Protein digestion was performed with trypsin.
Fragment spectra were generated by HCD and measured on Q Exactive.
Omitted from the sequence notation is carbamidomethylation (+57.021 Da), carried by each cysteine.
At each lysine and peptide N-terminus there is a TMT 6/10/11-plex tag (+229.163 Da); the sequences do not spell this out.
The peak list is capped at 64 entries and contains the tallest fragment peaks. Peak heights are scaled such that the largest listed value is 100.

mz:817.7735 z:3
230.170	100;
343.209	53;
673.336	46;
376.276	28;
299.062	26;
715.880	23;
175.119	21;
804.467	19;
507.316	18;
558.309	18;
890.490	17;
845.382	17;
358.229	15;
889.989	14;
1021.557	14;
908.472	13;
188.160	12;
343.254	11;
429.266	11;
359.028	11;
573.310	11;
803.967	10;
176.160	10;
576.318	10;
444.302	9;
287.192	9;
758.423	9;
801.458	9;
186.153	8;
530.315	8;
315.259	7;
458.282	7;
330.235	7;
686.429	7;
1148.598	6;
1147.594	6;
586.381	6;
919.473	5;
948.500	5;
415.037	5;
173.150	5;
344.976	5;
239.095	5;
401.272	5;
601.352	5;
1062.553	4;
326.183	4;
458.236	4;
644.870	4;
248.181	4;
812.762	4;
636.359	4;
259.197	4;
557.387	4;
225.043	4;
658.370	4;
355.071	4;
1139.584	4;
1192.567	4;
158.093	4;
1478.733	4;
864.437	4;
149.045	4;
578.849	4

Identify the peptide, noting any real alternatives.
GAAEDGDKLDIGNTEMK - very strong

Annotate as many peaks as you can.
376.276 = y1, 507.316 = y2, 636.359 = y3, 908.472 = y6, 1021.557 = y7, 803.967 = y10++, 889.989 = y12++, 287.192 = b1, 358.229 = b2, 429.266 = b3, 558.309 = b4, 673.336 = b5, 845.382 = b7, 658.370 = b9++, 715.880 = b10++, 259.197 = a1, 330.235 = a2, 401.272 = a3, 530.315 = a4, 230.170 = cleaved tag, 804.467 = y10++ M+1, 890.490 = y12++ M+1

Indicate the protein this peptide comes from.
B-cell receptor-associated protein 31 (Bcap31, Q61335), residues 160 to 176.

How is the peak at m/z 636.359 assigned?
Identity of m/z 636.359: y3 - the last 3 residues (EMK), charge 1+.

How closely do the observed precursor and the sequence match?
Error in ppm: +2.3 (calculated m/z 817.7717).